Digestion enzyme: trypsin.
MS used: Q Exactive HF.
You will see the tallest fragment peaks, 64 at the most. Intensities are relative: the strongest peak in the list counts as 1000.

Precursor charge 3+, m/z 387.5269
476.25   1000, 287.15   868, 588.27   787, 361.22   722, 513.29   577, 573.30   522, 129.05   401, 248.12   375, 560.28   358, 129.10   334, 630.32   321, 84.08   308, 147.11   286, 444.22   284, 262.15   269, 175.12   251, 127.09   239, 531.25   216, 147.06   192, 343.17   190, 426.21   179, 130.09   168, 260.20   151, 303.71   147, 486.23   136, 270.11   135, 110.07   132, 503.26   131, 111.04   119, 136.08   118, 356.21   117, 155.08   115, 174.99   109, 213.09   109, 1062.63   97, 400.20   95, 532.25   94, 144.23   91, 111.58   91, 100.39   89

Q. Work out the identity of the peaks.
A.
ion	m/z
y4	476.25
y5²⁺	287.15
b6	588.27
y3	361.22
y5	573.30
a6	560.28
y6	630.32
b4	444.22
y2	262.15
y1	175.12
internal GP-CO	127.09
b5	531.25
b3	343.17
b4-H2O	426.21
internal GPD	270.11
a5	503.26
internal GP	155.08
internal PD	213.09

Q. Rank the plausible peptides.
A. RGETSGPDVSR
Confidence: high

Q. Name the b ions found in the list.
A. b3, b4, b5 and b6.

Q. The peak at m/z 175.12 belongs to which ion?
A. Peak m/z 175.12 -> y1: the last residue (R), charge 1+.

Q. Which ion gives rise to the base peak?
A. The annotation at m/z 476.25 is y4, which stands for the last 4 residues (DVSR), charge 1+.